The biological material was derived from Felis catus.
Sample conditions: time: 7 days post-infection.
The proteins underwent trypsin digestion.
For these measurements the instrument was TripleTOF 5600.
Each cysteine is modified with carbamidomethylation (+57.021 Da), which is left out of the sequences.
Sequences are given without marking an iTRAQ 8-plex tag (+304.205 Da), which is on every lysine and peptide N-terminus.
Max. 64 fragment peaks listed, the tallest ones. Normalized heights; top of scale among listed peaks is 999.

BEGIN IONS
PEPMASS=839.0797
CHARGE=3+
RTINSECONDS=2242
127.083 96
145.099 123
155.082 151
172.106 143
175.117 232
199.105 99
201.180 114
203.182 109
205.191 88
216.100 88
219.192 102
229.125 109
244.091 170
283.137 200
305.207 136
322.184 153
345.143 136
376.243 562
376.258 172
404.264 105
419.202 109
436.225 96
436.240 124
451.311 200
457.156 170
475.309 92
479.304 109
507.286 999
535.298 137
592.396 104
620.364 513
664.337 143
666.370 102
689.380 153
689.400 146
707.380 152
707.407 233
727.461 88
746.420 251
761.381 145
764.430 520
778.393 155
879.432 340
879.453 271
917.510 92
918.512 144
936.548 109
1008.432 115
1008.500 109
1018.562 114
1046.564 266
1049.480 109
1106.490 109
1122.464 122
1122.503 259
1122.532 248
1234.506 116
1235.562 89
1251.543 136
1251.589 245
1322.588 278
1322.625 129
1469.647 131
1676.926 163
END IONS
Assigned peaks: 175.12: y(1) +R, 322.18: y(2) +F, 436.23: y(3) +N, 535.30: y(4) +V, 664.34: y(5) +E, 778.39: y(6) +N, 879.43: y(7) +T, 1122.50: y(9) +NE, 1251.54: y(10) +E, 1322.59: y(11) +A, 1469.65: y(12) +F, 376.24: b(1) +A, 507.29: b(2) +M, 620.36: b(3) +L, 707.41: b(4) +S, 764.43: b(5) +G, 918.51: b(7) +PG, 1046.56: b(8) +Q, 419.20: y(3)-NH3, 1234.51: y(10)-NH3, 689.40: b(4)-H2O, 746.42: b(5)-H2O, 479.30: a(2), 1018.56: a(8), 155.08: internal GP, 244.09: internal EN, 283.14: internal PGQ
Interpretation: AMLSGPGQFAENETNEVNFR
Probability correct: 99%
Other candidates: nothing close
Mods: only the fixed ones
Elemental formula: C101[13C]7H167N30[15N]O36S
Matched intensity: 58%
Cleavages seen: 17 of 19
Protein match: Elongin-C (TCEB1, F8V3I9)
Residues: 44-63
Species: Felis catus